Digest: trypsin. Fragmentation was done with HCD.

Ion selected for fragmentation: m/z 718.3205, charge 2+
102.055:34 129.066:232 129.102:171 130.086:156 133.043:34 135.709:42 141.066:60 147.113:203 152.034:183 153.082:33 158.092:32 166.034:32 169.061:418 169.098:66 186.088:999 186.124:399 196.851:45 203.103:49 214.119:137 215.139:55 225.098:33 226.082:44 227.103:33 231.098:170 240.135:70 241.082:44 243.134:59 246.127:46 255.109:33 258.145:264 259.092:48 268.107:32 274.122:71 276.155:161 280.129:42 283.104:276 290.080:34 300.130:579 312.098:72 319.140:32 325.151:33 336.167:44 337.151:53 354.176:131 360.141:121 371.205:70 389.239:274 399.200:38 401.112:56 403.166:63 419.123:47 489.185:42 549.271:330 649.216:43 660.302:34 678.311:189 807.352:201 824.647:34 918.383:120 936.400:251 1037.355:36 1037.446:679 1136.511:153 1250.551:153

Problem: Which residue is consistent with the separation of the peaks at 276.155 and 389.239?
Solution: The gap is 113.084, which matches leucine or isoleucine (L/I), residue mass 113.084.

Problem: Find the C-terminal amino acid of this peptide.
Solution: The residue is lysine (K).

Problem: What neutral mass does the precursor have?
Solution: Multiplying (m/z − 1.00728) by 2 gives a neutral mass of 1434.626 Da.

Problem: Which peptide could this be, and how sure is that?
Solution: GQNVTEEEC(+57.02)LEK
Probability correct: 0.99

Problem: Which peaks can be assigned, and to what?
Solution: {"186.088": "b2", "1037.446": "y8", "300.130": "b3", "169.061": "b2-NH3", "186.124": "internal NV-CO", "549.271": "y4", "283.104": "b3-NH3", "389.239": "y3", "258.145": "y2-H2O", "936.400": "y7", "147.113": "y1", "807.352": "y6", "678.311": "y5", "129.102": "y1-H2O", "231.098": "internal TE", "276.155": "y2", "130.086": "y1-NH3", "1250.551": "y10", "1136.511": "y9", "214.119": "internal NV", "360.141": "internal TEE", "918.383": "y7-H2O", "274.122": "internal C(+57.02)L", "371.205": "a4", "403.166": "internal EC(+57.02)L", "243.134": "internal LE", "401.112": "internal EEC(+57.02)-H2O", "215.139": "internal LE-CO", "203.103": "internal TE-CO", "259.092": "internal EE", "419.123": "internal EEC(+57.02)", "246.127": "internal C(+57.02)L-CO", "241.082": "internal EE-H2O", "489.185": "internal TEEE", "399.200": "b4", "660.302": "y5-H2O", "290.080": "internal EC(+57.02)", "102.055": "immonium E", "133.043": "immonium C(cam)", "158.092": "a2"}